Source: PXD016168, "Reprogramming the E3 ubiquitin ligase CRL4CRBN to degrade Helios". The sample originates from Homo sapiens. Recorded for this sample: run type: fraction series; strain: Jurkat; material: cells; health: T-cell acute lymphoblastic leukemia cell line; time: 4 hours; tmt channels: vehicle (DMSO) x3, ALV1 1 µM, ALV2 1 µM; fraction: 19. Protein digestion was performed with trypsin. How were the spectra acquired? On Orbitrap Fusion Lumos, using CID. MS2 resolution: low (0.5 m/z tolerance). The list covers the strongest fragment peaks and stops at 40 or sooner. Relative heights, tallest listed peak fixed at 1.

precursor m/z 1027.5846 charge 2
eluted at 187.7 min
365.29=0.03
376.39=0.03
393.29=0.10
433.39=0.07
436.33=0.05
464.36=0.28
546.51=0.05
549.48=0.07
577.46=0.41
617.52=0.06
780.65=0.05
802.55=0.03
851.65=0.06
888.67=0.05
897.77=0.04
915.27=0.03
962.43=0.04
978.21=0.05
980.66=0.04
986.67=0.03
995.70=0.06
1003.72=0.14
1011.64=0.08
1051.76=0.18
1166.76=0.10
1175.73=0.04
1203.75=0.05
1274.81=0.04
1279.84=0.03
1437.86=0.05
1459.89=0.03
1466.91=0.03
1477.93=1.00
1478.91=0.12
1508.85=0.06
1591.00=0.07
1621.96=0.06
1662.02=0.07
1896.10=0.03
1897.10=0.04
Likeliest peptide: [TMT6plex]-YAIPTIDAEAYAIGK[TMT6plex]
Estimated probability: 0.99
Modified residues: a TMT 6/10/11-plex tag on the N-terminus and a TMT 6/10/11-plex tag on K15 | Chemical formula: C90[13C]8H154N18[15N]2O27 | Monoisotopic mass: 2053.1501 Da | Mass error: +2.2 ppm | Share of listed intensity explained: 89% | Bond coverage: 13 of 14 | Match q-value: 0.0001 | Protein's organism: Homo sapiens | Neutral mass: 2053.155 Da | Residues the ladder does not order: P4-T5
Fragment matches: a(1) at 365.29, y(1) at 376.39, b(1) at 393.29, y(2) at 433.39, a(2) at 436.33, b(2) at 464.36, y(3) at 546.51, a(3) at 549.48, b(3) at 577.46, y(4) at 617.52, y(5) at 780.65, y(6) at 851.65, b(6) at 888.67, y(7) at 980.66, b(7)-NH3 at 986.67, b(7) at 1003.72, y(8) at 1051.76, y(9) at 1166.76, a(9) at 1175.73, b(9) at 1203.75, b(10) at 1274.81, y(10) at 1279.84, b(11) at 1437.86, y(12)-H2O at 1459.89, y(12) at 1477.93, y(12) isotope at 1478.91, b(12) at 1508.85, y(13) at 1591.00, b(13) at 1621.96, y(14) at 1662.02